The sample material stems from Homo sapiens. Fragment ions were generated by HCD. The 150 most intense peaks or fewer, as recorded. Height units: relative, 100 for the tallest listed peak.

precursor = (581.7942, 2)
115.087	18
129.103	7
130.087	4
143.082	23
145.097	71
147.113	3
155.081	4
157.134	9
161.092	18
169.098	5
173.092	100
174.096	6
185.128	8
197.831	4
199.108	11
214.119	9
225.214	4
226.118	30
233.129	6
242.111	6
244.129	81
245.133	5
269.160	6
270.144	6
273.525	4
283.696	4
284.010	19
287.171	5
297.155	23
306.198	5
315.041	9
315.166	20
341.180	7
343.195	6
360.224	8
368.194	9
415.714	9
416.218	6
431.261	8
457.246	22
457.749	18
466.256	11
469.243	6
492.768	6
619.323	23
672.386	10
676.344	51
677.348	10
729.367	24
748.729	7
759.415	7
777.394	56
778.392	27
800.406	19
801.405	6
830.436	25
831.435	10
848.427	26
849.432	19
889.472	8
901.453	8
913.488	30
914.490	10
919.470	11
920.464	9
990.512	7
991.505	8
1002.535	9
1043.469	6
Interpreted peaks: 173.092 [b2] | 244.129 [b3] | 145.097 [a2] | 777.394 [y8] | 676.344 [y7] | 226.118 [b3-18] | 778.392 [y8 isotope] | 848.427 [y9] | 143.082 [int. AA] | 619.323 [y6] | 297.155 [b4-18] | 315.166 [b4] | 849.432 [y9 isotope] | 115.087 [int. AA-28] | 919.470 [y10] | 677.348 [y7 isotope] | 368.194 [b5-18] | 415.714 [y9-18(2+)] | 214.119 [int. NV] | 360.224 [y3] | 901.453 [y10-18] | 431.261 [y4] | 990.512 [y11] | 129.103 [y1-18] | 174.096 [b2 isotope] | 343.195 [y3-17] | 469.243 [b6-18] | 416.218 [y9-18(2+) isotope] | 245.133 [b3 isotope] | 287.171 [a4] | 155.081 [b2-18] | 130.087 [y1-17] | 147.113 [y1]
Top candidate: TAAAATGGMANVK [high, 90%]
Formula: C47H83N15O17S | Intensity explained: 65% | Neutral mass: 1161.574 Da | Stretches of unproven order: T1-A2, G8-M9, N11-V12